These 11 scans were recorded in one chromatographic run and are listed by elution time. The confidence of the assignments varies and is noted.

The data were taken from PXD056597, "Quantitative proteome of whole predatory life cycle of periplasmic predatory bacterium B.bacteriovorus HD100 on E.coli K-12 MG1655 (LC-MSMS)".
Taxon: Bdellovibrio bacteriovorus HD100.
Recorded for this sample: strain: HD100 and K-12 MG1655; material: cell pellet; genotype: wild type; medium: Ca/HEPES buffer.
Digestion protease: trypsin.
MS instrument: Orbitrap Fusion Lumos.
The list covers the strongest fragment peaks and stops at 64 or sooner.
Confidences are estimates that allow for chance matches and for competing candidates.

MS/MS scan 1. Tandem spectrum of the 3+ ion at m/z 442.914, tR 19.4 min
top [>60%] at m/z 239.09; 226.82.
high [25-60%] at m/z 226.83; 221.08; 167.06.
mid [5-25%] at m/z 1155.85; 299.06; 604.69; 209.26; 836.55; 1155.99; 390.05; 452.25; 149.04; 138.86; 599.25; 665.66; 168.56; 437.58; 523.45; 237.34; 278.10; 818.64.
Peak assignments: nothing assigned
Hits: no confident match

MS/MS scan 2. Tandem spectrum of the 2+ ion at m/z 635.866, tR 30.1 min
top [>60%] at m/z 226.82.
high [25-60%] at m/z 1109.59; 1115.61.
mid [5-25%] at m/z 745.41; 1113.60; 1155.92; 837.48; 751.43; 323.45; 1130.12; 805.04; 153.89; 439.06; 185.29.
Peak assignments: nothing assigned
Hits: unassigned

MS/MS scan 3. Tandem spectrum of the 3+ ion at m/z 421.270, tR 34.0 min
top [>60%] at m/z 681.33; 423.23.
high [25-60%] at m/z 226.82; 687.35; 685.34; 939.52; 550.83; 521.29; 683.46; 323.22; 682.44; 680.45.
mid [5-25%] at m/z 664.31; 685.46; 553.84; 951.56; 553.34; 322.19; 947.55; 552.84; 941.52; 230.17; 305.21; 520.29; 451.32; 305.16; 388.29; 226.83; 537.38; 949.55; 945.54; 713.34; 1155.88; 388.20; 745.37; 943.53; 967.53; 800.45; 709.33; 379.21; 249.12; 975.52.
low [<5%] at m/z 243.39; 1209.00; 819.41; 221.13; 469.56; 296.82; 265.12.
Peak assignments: nothing assigned
Hits: unidentified

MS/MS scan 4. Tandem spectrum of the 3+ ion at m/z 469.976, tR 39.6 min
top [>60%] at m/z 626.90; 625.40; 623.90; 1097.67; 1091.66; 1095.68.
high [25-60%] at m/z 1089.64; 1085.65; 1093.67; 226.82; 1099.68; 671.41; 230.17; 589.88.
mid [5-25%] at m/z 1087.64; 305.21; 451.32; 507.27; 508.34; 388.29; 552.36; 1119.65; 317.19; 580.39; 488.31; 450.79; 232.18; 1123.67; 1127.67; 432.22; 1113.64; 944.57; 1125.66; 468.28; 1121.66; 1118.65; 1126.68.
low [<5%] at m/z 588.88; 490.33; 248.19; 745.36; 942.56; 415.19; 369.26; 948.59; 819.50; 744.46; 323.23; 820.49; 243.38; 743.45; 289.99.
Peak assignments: nothing assigned
Hits: not identified

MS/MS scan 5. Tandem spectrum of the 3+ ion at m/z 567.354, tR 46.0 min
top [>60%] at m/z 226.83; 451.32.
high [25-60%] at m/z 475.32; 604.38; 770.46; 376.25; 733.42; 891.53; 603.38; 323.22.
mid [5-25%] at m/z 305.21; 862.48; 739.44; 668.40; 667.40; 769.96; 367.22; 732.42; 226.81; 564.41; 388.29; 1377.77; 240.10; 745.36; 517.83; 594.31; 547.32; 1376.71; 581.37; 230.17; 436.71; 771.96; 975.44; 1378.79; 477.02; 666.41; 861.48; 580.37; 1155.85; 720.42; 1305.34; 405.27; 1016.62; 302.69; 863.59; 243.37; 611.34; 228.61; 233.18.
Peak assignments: nothing assigned
Hits: unassigned

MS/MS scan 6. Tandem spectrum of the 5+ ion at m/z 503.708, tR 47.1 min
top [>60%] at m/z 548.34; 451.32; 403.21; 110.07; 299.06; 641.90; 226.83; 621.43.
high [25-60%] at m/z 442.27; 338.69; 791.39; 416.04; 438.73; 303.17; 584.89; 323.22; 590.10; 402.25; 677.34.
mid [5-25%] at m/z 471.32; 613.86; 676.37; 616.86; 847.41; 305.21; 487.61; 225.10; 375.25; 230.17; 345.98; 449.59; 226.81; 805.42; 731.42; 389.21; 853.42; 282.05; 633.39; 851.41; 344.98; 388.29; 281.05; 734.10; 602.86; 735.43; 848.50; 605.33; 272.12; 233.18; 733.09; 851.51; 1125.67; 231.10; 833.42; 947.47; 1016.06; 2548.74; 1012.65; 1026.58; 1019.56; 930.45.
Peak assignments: nothing assigned
Hits: no confident match

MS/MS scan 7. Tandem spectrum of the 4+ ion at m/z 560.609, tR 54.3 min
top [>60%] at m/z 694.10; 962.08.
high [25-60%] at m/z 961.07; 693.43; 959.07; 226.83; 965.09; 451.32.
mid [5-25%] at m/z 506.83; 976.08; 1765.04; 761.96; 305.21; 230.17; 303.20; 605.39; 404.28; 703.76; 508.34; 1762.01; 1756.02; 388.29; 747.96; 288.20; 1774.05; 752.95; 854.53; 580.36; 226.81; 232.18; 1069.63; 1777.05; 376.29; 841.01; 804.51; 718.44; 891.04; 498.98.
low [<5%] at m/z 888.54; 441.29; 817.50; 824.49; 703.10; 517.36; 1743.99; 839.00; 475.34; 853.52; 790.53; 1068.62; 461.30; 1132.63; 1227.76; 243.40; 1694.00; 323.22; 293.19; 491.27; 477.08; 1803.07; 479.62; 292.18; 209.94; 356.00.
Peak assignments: intact tag (305.21) | a1 (376.29) | b1 (404.28) | y1 (451.32) | b3(2+) (475.34) | y3(2+) (506.83) | b2 (517.36) | y2 (580.36) | y6-17(2+) (853.52) | b5 (1227.76)
Hits: {"[TMTpro]-VLK[TMTpro]YDK[TMTpro]EK[TMTpro]": "highly likely"}

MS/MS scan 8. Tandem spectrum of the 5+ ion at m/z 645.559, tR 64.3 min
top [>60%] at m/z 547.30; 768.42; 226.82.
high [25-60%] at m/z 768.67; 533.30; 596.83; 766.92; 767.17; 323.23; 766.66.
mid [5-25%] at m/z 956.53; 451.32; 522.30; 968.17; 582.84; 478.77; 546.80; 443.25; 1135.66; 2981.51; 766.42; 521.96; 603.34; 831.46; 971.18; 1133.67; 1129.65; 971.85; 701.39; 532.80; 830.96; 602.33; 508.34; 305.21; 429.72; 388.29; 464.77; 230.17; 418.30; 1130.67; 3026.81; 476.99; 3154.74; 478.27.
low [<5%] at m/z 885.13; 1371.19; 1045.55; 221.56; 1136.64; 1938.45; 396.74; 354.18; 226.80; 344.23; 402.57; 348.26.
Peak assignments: nothing assigned
Hits: unknown

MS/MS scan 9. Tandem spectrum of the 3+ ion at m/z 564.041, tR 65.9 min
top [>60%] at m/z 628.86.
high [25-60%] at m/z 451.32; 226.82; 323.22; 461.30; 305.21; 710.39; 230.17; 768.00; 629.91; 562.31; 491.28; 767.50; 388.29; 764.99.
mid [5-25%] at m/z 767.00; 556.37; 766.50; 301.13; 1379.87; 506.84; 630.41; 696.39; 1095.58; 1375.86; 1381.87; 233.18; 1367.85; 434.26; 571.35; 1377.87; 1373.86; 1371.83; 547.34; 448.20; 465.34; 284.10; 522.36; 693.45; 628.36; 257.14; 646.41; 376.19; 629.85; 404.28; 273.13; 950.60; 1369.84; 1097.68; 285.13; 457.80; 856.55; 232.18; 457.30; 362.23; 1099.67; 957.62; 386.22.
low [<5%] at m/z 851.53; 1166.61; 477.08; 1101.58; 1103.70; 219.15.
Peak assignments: nothing assigned
Hits: unknown

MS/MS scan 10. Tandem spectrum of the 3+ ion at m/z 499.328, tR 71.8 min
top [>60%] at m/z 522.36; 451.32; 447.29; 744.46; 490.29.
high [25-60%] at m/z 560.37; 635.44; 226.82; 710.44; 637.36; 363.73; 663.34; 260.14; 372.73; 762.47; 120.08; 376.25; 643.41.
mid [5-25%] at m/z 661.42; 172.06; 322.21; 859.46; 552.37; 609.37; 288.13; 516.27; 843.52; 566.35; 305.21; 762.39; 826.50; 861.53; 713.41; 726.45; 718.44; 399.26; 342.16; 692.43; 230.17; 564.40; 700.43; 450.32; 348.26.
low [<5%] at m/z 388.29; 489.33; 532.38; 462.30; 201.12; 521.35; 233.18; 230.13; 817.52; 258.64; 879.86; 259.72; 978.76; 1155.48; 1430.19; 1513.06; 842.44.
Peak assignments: nothing assigned
Hits: no peptide assigned

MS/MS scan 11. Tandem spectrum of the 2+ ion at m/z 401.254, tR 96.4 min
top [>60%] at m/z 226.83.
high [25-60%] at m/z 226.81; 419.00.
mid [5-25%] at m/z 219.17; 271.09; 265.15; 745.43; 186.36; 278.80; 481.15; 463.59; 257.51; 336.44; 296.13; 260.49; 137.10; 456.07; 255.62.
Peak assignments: nothing assigned
Hits: unidentified